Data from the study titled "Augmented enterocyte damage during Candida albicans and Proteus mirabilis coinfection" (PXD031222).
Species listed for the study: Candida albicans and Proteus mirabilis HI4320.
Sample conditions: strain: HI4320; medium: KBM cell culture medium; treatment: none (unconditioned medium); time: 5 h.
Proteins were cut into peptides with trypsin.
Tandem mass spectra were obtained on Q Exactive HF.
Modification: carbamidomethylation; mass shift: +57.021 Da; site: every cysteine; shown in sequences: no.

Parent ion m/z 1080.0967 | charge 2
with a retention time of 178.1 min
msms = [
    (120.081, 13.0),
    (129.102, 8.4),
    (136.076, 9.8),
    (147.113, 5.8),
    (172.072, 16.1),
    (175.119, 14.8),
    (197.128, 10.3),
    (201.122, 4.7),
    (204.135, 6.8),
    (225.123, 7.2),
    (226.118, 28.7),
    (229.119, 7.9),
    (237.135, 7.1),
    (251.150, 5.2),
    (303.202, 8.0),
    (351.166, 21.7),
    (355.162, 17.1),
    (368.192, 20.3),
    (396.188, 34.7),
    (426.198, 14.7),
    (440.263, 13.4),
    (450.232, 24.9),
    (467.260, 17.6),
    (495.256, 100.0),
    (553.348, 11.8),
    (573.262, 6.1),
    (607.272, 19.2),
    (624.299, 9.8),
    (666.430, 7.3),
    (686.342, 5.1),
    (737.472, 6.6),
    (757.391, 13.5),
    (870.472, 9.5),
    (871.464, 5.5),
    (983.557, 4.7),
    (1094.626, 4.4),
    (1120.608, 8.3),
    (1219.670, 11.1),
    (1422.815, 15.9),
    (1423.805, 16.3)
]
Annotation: {"F immonium": 120.08, "y1-H2O": 129.10, "y1": 147.11, "internal GN": 172.07, "a2": 197.13, "internal VE-CO": 201.12, "y2": 204.14, "b2": 225.12, "internal PQ": 226.12, "internal VE": 229.12, "internal HV": 237.14, "internal LH": 251.15, "y3": 303.20, "internal PQE": 355.16, "a4": 368.19, "b4": 396.19, "internal PQEA": 426.20, "y4": 440.26, "a5": 467.26, "b5": 495.26, "y5": 553.35, "b6-NH3": 607.27, "b6": 624.30, "y6": 666.43, "y7": 737.47, "y13": 1422.82}
Hits:
1. (-17.03)-QIGNVELPQEAFLAILHVGK [very strong]
Modifications: cyclisation to pyroglutamate on the N-terminus
Elemental formula: C100H159N25O28
Theoretical neutral mass: 2158.1786 Da
Precursor error: +0.1 ppm
Bond coverage: 12 of 19
From protein: Elongation factor 4 (lepA, B4F049)
Protein positions: 577-596
Species: Proteus mirabilis
Neutral mass: 2158.179 Da
Stretches of unproven order: Q1-I2, G3-N4, P8-L13